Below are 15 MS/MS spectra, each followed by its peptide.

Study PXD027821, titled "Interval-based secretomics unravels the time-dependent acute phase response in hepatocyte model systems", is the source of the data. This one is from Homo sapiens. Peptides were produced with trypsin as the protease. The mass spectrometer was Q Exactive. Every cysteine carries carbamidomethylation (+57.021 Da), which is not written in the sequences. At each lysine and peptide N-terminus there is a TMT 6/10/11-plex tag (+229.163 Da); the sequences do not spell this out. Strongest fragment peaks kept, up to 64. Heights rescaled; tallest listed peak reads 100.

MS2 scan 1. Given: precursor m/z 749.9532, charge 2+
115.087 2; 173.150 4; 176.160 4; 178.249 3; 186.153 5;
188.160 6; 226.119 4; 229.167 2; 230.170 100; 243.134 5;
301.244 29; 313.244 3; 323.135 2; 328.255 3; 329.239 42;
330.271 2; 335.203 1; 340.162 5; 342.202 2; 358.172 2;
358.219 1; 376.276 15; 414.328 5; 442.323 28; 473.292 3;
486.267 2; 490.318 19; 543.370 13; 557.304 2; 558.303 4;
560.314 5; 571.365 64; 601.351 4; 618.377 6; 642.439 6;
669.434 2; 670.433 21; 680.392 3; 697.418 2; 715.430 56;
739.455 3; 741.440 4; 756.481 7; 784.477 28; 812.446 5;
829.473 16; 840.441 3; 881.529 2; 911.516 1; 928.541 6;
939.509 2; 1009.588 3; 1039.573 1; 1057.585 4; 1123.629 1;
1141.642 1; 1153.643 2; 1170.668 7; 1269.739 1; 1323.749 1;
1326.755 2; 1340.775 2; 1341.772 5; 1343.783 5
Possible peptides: {"VLEVNPQNK": "99%"}
Intensity explained: 86% | Bond coverage: 8 of 8 | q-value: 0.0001 | Protein match: Peptidyl-prolyl cis-trans isomerase FKBP5 (FKBP5, Q13451) | Location: 377-385 | Observed mass: 1497.892 Da
Fragment assignments: 230.170 -> tag ion, 571.365 -> b3, 715.430 -> y4, 329.239 -> b1, 301.244 -> a1, 784.477 -> b5, 442.323 -> b2, 670.433 -> b4, 490.318 -> y2, 829.473 -> y5, 376.276 -> y1, 543.370 -> a3, 756.481 -> a5, 1170.668 -> y8, 642.439 -> a4, 928.541 -> y6, 618.377 -> y3, 812.446 -> y5-NH3, 243.134 -> internal LE, 414.328 -> a2, 340.162 -> internal NPQ, 226.119 -> internal PQ, 1057.585 -> y7, 601.351 -> y3-NH3, 741.440 -> precursor-NH3++, 473.292 -> y2-NH3, 1009.588 -> b7, 697.418 -> y4-H2O, 881.529 -> b6, 1153.643 -> y8-NH3, 342.202 -> internal LEV, 1039.573 -> y7-H2O, 911.516 -> y6-NH3, 1123.629 -> b8, 358.219 -> y4++

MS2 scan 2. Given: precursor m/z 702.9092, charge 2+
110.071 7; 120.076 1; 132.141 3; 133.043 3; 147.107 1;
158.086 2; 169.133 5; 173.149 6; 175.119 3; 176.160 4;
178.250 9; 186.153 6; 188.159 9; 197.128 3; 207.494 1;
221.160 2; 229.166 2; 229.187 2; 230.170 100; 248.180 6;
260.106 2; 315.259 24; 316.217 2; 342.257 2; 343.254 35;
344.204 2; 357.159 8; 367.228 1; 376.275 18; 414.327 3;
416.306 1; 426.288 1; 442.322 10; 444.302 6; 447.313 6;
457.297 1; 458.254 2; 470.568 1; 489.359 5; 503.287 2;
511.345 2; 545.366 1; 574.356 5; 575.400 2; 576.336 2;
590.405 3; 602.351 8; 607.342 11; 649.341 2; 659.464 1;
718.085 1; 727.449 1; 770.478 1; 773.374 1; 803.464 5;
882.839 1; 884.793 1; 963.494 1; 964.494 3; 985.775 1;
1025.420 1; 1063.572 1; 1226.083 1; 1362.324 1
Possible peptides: {"LVCPVCAK": "99%"}
Intensity explained: 65% | Bond coverage: 6 of 7 | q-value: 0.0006 | Protein match: Ubiquitin carboxyl-terminal hydrolase 19 (USP19, O94966) | Location: 654-661 | Observed mass: 1403.804 Da
Fragment assignments: 230.170 -> tag ion, 343.254 -> b1, 315.259 -> a1, 376.275 -> y1, 607.342 -> y3, 442.322 -> b2, 357.159 -> internal VCP, 602.351 -> b3, 447.313 -> y2, 803.464 -> y5, 574.356 -> a3, 414.327 -> a2, 133.043 -> imm. C(cam), 963.494 -> y6

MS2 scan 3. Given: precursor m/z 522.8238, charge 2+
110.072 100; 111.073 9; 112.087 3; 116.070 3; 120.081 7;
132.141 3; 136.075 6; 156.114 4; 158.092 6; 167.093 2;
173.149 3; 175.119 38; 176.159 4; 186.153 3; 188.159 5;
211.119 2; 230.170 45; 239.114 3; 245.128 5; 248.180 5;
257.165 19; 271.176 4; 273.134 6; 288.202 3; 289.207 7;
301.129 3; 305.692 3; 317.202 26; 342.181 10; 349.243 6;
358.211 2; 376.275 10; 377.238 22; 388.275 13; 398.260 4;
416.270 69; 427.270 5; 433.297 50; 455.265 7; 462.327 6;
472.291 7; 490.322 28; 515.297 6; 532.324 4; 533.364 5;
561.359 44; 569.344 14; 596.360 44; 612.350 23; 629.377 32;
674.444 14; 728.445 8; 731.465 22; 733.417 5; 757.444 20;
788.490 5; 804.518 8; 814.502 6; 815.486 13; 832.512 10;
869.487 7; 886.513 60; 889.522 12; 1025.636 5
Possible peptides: {"SVPPFLR": "98%"}
Intensity explained: 36% | Bond coverage: 5 of 6 | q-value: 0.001 | Protein match: Chitinase-3-like protein 1 (CHI3L1, P36222) | Location: 122-128 | Observed mass: 1043.633 Da
Fragment assignments: 416.270 -> b2, 230.170 -> tag ion, 175.119 -> y1, 629.377 -> y5, 317.202 -> b1, 612.350 -> y5-NH3, 757.444 -> b5, 388.275 -> a2, 342.181 -> internal PPF, 728.445 -> y6, 120.081 -> imm. F, 455.265 -> internal PPFL, 289.207 -> a1, 158.092 -> y1-NH3, 515.297 -> y4-NH3, 271.176 -> y2-NH3, 532.324 -> y4, 398.260 -> b2-H2O, 288.202 -> y2, 112.087 -> imm. R-NH3, 358.211 -> internal PFL

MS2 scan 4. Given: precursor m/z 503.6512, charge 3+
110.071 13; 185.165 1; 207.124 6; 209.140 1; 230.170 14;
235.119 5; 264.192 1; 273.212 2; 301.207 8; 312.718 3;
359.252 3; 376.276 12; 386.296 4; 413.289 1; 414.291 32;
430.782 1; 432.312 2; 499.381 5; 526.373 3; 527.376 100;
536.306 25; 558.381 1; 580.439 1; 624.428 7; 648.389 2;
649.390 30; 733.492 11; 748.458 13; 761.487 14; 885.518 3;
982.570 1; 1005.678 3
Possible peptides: {"ALLPHVLCK": "99%"}
Intensity explained: 94% | Bond coverage: 8 of 8 | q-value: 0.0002 | Protein match: Heterogeneous nuclear ribonucleoprotein U-like protein 2 (HNRNPUL2, Q1KMD3) | Location: 398-406 | Observed mass: 1507.932 Da
Fragment assignments: 527.376 -> b3, 414.291 -> b2, 649.390 -> y3, 536.306 -> y2, 761.487 -> b5, 230.170 -> tag ion, 748.458 -> y4, 110.071 -> imm. H, 376.276 -> y1, 733.492 -> a5, 301.207 -> b1, 624.428 -> b4, 207.124 -> internal PH-CO, 235.119 -> internal PH, 499.381 -> a3, 386.296 -> a2, 359.252 -> y1-NH3, 885.518 -> y5, 273.212 -> a1, 982.570 -> y6, 430.782 -> b6++

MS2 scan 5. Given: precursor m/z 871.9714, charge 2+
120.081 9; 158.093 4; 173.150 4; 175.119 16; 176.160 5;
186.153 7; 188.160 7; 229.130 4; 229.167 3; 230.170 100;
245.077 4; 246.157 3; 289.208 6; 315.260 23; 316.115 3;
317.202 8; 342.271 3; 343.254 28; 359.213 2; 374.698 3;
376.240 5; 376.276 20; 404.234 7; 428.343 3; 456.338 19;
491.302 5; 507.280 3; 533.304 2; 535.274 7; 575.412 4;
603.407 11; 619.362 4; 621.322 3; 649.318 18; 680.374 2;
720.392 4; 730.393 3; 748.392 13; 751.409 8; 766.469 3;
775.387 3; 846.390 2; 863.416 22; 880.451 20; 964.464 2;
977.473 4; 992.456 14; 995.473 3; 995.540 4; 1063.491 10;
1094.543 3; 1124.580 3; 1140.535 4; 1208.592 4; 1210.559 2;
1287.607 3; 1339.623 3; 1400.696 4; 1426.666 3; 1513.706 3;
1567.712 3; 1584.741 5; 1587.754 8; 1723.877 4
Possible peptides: {"ILFYNDEQDK": "99%"}
Intensity explained: 49% | Bond coverage: 8 of 9 | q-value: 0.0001 | Protein match: Rho-associated protein kinase 1 (ROCK1, Q13464) | Location: 1150-1159 | Observed mass: 1741.928 Da
Fragment assignments: 230.170 -> tag ion, 343.254 -> b1, 315.260 -> a1, 376.276 -> y1, 456.338 -> b2, 603.407 -> b3, 120.081 -> imm. F, 491.302 -> y2, 619.362 -> y3, 1140.535 -> y7, 1400.696 -> y9, 977.473 -> y6, 575.412 -> a3, 995.540 -> b6, 730.393 -> y4-H2O, 766.469 -> b4, 1287.607 -> y8, 428.343 -> a2, 1124.580 -> b7

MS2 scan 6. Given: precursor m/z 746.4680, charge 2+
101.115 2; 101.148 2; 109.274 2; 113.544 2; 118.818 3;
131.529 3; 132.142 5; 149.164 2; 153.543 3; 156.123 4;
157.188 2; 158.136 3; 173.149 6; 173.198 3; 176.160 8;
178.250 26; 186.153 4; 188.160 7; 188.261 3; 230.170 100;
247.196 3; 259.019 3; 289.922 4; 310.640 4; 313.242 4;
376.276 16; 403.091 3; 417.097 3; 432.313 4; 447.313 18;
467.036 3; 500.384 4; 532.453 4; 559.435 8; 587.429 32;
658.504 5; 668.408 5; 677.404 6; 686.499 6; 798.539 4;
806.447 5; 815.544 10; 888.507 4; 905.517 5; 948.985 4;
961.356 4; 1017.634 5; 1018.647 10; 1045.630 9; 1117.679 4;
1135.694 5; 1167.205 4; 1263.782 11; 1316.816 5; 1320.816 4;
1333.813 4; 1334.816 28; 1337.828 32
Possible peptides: {"KVETEAK": "98%"}
Intensity explained: 47% | Bond coverage: 5 of 6 | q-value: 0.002 | Protein match: Structural maintenance of chromosomes protein 1A (SMC1A, Q14683) | Location: 414-420 | Observed mass: 1490.921 Da
Fragment assignments: 230.170 -> tag ion, 587.429 -> b1, 447.313 -> y2, 376.276 -> y1, 815.544 -> b3, 1045.630 -> b5, 559.435 -> a1, 686.499 -> b2, 677.404 -> y4, 905.517 -> y6, 658.504 -> a2, 1017.634 -> a5, 806.447 -> y5

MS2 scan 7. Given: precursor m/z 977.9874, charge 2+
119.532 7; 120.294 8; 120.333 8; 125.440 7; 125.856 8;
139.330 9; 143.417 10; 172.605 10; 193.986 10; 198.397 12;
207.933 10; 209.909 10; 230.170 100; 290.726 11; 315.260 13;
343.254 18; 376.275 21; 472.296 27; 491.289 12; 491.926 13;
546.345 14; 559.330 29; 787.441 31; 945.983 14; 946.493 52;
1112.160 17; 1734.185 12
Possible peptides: {"LESIDGNEEESM(ox)K": "90%"}
Intensity explained: 54% | Bond coverage: 5 of 12 | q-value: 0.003 | Protein match: Gem-associated protein 5 (GEMIN5, Q8TEQ6) | Location: 755-767 | Observed mass: 1953.960 Da
Fragment assignments: 230.170 -> tag ion, 787.441 -> b5, 559.330 -> b3, 472.296 -> b2, 376.275 -> y1, 343.254 -> b1, 546.345 -> y3-CH4SO, 945.983 -> precursor-CH4SO++, 315.260 -> a1

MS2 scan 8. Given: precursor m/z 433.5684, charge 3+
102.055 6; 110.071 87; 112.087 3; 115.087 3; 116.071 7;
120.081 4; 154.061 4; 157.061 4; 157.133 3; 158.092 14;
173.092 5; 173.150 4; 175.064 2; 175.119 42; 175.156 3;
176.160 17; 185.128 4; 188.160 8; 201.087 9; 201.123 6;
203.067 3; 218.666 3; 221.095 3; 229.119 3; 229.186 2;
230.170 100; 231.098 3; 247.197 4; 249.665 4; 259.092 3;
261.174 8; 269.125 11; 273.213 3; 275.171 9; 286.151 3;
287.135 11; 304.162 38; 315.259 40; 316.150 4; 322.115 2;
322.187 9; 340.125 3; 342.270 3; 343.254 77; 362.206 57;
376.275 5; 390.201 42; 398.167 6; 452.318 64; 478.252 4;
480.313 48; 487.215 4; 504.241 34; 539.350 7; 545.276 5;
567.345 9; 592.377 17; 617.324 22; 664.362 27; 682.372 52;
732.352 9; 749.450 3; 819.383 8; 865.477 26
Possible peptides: {"IHSDLAEER": "99%"}
Intensity explained: 74% | Bond coverage: 7 of 8 | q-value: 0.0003 | Protein match: Desmoglein-2 (DSG2, Q14126) | Location: 73-81 | Observed mass: 1297.683 Da
Fragment assignments: 230.170 -> tag ion, 110.071 -> imm. H, 343.254 -> b1, 452.318 -> a2, 682.372 -> b4, 480.313 -> b2, 175.119 -> y1, 315.259 -> a1, 304.162 -> y2, 504.241 -> y4, 664.362 -> b4-H2O, 617.324 -> y5, 158.092 -> y1-NH3, 287.135 -> y2-NH3, 567.345 -> b3, 275.171 -> b3-H2O++, 732.352 -> y6, 201.087 -> internal AE, 819.383 -> y7, 539.350 -> a3, 201.123 -> internal DL-CO, 102.055 -> imm. E, 173.092 -> internal AE-CO, 185.128 -> internal LA, 316.150 -> internal SDL, 487.215 -> y4-NH3, 229.119 -> internal DL, 157.133 -> internal LA-CO, 112.087 -> imm. R-NH3, 286.151 -> y2-H2O, 203.067 -> internal SD, 259.092 -> internal EE, 231.098 -> internal EE-CO, 340.125 -> internal HSD, 322.115 -> internal HSD-H2O

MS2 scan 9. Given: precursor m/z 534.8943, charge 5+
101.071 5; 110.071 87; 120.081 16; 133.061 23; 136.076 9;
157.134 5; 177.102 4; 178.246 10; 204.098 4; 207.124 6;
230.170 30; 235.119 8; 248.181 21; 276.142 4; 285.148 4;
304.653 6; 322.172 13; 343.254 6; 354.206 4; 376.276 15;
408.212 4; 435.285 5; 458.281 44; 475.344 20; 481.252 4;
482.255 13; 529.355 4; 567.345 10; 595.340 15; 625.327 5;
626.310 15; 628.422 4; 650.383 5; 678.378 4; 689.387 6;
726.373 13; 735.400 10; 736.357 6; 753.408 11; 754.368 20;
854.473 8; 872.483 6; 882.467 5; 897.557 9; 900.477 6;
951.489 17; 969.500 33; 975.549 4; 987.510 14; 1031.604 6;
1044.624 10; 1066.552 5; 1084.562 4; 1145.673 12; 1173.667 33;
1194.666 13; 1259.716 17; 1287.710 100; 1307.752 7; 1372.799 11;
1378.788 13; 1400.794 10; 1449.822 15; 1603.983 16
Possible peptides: {"IDHTGFSPHAAIYSTRPDVK": "99%"}
Intensity explained: 48% | Bond coverage: 14 of 19 | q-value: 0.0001 | Protein match: Gamma-adducin (ADD3, Q9UEY8) | Location: 208-227 | Observed mass: 2669.435 Da
Fragment assignments: 110.071 -> imm. H, 458.281 -> b2, 969.500 -> b7-H2O, 230.170 -> tag ion, 475.344 -> y2, 120.081 -> imm. F, 595.340 -> b3, 1449.822 -> y11, 376.276 -> y1, 987.510 -> b7, 1194.666 -> y8, 1378.788 -> y10, 753.408 -> b5, 735.400 -> b5-H2O, 567.345 -> a3, 136.076 -> imm. Y, 235.119 -> internal PH, 1307.752 -> y9, 872.483 -> a6, 343.254 -> b1, 207.124 -> internal PH-CO, 1031.604 -> y7, 900.477 -> b6, 1066.552 -> b8-H2O, 882.467 -> b6-H2O, 678.378 -> b4-H2O, 1084.562 -> b8

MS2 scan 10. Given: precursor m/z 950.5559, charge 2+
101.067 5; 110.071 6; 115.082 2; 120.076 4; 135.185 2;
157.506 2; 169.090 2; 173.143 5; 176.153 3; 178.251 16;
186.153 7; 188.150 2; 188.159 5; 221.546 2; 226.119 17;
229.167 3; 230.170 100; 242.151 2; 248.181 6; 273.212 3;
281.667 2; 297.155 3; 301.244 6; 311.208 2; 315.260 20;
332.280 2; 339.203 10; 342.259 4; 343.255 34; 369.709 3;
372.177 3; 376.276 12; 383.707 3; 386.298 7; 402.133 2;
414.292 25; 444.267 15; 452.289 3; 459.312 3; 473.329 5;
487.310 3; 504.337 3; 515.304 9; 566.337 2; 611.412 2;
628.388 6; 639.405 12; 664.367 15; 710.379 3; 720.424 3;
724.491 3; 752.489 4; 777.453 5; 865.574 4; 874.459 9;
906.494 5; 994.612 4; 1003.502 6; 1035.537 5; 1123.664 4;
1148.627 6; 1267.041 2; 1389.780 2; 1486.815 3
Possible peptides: {"LAPQILEEICQK": "99%"}
Intensity explained: 63% | Bond coverage: 10 of 11 | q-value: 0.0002 | Protein match: APOBEC1 complementation factor (A1CF, Q9NQ94) | Location: 446-457 | Observed mass: 1899.097 Da
Fragment assignments: 230.170 -> tag ion, 343.255 -> b1, 414.292 -> b2, 315.260 -> a1, 664.367 -> y3, 376.276 -> y1, 639.405 -> b4, 339.203 -> internal PQI, 386.298 -> a2, 1148.627 -> y7, 906.494 -> y5, 777.453 -> y4, 1035.537 -> y6, 752.489 -> b5, 865.574 -> b6, 994.612 -> b7, 1123.664 -> b8, 724.491 -> a5, 372.177 -> internal LEE, 297.155 -> internal APQ, 452.289 -> internal PQIL, 504.337 -> y2, 487.310 -> y2-NH3, 710.379 -> internal PQILEE, 1486.815 -> y10, 611.412 -> a4

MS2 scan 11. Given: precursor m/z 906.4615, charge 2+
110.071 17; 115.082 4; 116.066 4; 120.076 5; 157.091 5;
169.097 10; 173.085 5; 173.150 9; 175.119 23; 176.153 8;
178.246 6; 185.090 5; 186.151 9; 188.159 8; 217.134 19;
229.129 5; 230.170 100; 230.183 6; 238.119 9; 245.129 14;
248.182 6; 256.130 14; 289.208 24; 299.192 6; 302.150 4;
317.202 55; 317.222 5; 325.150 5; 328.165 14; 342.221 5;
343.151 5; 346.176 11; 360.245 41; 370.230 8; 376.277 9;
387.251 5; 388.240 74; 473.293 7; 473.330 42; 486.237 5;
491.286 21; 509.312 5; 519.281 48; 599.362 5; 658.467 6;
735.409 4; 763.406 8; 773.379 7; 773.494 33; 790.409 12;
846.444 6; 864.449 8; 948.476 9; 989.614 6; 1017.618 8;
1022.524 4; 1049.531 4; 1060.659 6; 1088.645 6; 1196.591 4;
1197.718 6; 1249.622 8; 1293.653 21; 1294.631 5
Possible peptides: {"SAMPFTASPASSTTAR": "99%"}
Intensity explained: 66% | Bond coverage: 8 of 15 | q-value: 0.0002 | Protein match: PDZ and LIM domain protein 1 (PDLIM1, O00151) | Location: 123-138 | Observed mass: 1810.908 Da
Fragment assignments: 230.170 -> tag ion, 388.240 -> b2, 317.202 -> b1, 519.281 -> b3, 360.245 -> a2, 289.208 -> a1, 175.119 -> y1, 491.286 -> a3, 1293.653 -> y13, 217.134 -> internal PF-CO, 245.129 -> internal PF, 328.165 -> internal PFT-H2O, 256.130 -> internal ASP, 790.409 -> y8, 346.176 -> internal PFT, 169.097 -> internal PA, 238.119 -> internal ASP-H2O, 948.476 -> y10, 763.406 -> b5, 370.230 -> b2-H2O, 864.449 -> b6, 773.379 -> y8-NH3, 846.444 -> b6-H2O, 229.129 -> y2-NH3, 1049.531 -> y11, 1022.524 -> b8, 735.409 -> a5, 1196.591 -> y12

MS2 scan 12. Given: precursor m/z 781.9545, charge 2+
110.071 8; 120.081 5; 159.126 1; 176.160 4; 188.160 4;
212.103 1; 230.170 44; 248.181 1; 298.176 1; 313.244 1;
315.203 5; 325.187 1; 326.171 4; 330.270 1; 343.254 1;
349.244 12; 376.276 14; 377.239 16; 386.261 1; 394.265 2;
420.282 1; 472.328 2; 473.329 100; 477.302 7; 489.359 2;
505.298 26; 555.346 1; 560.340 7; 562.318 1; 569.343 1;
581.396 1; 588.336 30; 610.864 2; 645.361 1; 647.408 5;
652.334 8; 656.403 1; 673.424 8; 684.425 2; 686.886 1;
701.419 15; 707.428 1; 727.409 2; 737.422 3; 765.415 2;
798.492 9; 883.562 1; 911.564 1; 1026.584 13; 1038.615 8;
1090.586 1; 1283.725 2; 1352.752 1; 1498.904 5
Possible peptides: {"FQM(ox)IPLDPK": "99%"}
Intensity explained: 77% | Bond coverage: 6 of 8 | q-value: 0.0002 | Protein match: Thrombospondin-1 (THBS1, P07996) | Location: 960-968 | Observed mass: 1561.894 Da
Fragment assignments: 473.329 -> y2, 230.170 -> tag ion, 588.336 -> b3-CH4SO, 505.298 -> b2, 377.239 -> b1, 701.419 -> b4-CH4SO, 376.276 -> y1, 1026.584 -> b7-CH4SO, 349.244 -> a1, 798.492 -> y5, 652.334 -> b3, 477.302 -> a2, 120.081 -> imm. F, 326.171 -> internal PLD, 737.422 -> a4, 765.415 -> b4, 1090.586 -> b7

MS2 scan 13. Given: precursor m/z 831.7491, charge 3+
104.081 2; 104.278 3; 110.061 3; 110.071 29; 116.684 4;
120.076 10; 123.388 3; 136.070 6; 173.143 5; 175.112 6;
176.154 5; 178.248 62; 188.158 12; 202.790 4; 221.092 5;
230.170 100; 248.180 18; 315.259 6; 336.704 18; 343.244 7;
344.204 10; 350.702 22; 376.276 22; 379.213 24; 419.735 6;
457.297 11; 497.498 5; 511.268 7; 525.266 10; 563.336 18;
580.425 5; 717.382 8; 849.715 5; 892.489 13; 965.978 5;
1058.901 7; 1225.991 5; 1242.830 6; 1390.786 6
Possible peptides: {"LYGHGYEIFCVTCNSSK": "90%"}
Intensity explained: 46% | Bond coverage: 5 of 16 | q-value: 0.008 | Protein match: Elongator complex protein 2 (ELP2, Q6IA86) | Location: 563-579 | Observed mass: 2492.225 Da
Fragment assignments: 230.170 -> tag ion, 110.071 -> imm. H, 379.213 -> b5++, 376.276 -> y1, 350.702 -> b4++, 563.336 -> b3, 525.266 -> b7++, 315.259 -> a1

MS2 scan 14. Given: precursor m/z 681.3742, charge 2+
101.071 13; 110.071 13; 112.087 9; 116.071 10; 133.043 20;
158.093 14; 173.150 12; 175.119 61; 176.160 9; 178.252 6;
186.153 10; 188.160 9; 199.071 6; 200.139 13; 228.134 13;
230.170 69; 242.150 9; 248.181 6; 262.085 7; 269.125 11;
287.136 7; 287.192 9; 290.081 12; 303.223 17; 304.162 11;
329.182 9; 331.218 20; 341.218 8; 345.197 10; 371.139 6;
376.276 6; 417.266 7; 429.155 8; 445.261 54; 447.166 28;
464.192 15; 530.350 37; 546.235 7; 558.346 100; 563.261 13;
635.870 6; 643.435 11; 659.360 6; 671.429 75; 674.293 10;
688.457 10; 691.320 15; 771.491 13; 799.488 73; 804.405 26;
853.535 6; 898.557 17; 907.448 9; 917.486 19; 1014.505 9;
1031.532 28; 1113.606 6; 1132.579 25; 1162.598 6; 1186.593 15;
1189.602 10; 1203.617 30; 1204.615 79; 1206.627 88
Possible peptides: {"TNLLQVCER": "99%"}
Intensity explained: 66% | Bond coverage: 8 of 8 | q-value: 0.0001 | Protein match: Vinculin (VCL, P18206) | Location: 1047-1055 | Observed mass: 1360.734 Da
Fragment assignments: 558.346 -> b3, 671.429 -> b4, 799.488 -> b5, 230.170 -> tag ion, 175.119 -> y1, 445.261 -> b2, 530.350 -> a3, 1031.532 -> y8, 447.166 -> y3-NH3, 804.405 -> y6, 133.043 -> imm. C(cam), 331.218 -> b1, 917.486 -> y7, 303.223 -> a1, 898.557 -> b6, 691.320 -> y5, 464.192 -> y3, 158.093 -> y1-NH3, 563.261 -> y4, 228.134 -> internal NL, 101.071 -> imm. Q, 200.139 -> internal NL-CO, 771.491 -> a5, 290.081 -> internal CE, 304.162 -> y2, 643.435 -> a4, 674.293 -> y5-NH3, 112.087 -> imm. R-NH3, 1014.505 -> y8-NH3, 242.150 -> internal LQ, 341.218 -> internal NLL, 417.266 -> a2, 546.235 -> y4-NH3, 287.136 -> y2-NH3, 262.085 -> internal CE-CO

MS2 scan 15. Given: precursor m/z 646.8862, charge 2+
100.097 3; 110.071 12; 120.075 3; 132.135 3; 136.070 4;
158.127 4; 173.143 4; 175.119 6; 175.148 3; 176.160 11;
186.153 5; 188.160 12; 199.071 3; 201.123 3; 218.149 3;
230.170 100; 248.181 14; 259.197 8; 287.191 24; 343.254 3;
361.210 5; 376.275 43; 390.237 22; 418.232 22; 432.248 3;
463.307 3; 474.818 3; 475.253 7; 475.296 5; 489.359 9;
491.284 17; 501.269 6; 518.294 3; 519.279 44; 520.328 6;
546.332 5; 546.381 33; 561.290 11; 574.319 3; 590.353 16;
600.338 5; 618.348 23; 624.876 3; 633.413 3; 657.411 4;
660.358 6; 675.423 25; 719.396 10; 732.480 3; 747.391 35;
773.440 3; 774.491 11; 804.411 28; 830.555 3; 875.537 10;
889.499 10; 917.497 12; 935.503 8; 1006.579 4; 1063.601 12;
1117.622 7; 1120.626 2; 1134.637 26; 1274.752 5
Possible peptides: {"GMTVEGLK": "99%"}
Intensity explained: 70% | Bond coverage: 7 of 7 | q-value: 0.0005 | Protein match: Bifunctional glutamate/proline--tRNA ligase (EPRS1, P07814) | Location: 465-472 | Observed mass: 1291.758 Da
Fragment assignments: 230.170 -> tag ion, 519.279 -> b3, 376.275 -> y1, 747.391 -> b5, 546.381 -> y3, 804.411 -> b6, 675.423 -> y4, 287.191 -> b1, 618.348 -> b4, 418.232 -> b2, 390.237 -> a2, 491.284 -> a3, 590.353 -> a4, 917.497 -> b7, 774.491 -> y5, 875.537 -> y6, 889.499 -> a7, 719.396 -> a5, 489.359 -> y2, 259.197 -> a1, 501.269 -> b3-H2O, 600.338 -> b4-H2O, 657.411 -> y4-H2O, 1006.579 -> y7, 201.123 -> internal TV